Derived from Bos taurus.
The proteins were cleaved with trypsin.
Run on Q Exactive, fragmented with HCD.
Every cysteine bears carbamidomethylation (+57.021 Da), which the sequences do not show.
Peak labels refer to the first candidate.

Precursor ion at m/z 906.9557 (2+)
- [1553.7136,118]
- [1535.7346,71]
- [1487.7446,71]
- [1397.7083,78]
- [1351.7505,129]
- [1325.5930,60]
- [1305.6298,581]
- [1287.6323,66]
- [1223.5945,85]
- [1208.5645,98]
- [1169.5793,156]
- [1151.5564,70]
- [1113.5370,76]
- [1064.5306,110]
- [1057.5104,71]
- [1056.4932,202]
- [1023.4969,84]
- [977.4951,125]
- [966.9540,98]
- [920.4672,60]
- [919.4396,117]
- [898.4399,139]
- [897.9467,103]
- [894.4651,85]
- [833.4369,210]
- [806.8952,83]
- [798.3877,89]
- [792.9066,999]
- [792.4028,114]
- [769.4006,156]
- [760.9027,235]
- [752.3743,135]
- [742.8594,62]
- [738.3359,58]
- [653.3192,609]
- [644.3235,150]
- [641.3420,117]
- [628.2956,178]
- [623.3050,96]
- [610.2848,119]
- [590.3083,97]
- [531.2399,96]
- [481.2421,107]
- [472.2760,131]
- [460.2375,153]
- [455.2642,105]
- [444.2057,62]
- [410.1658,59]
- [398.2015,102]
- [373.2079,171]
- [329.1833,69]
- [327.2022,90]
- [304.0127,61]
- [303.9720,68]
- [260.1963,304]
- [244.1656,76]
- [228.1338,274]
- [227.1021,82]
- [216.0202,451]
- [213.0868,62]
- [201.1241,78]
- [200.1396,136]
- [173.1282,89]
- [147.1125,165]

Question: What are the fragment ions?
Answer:
147.1125  y1 +K
260.1963  y2 +L
590.3083  y5 +SQD
919.4396  y8 +EAE
1056.4932  y9 +H
1169.5793  y10 +L
1397.7083  y12 +DI
742.8594  y13(2+) +S
806.8952  y14(2+) +Q
201.1241  b2 +SL
329.1833  b3 +Q
531.2399  b5 +SD
644.3235  b6 +I
894.4651  b8 +LH
1023.4969  b9 +E
1223.5945  b11 +AE
1553.7136  b14 +SQD
1151.5564  y10-18
798.3877  y14-17(2+)
398.2015  b4-18
173.1282  a2
897.9467  parent-18(2+)
898.4399  parent-17(2+)
444.2057  LQSD internal

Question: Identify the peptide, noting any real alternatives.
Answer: SLQSDILHEAESQDLK (prob. 99%)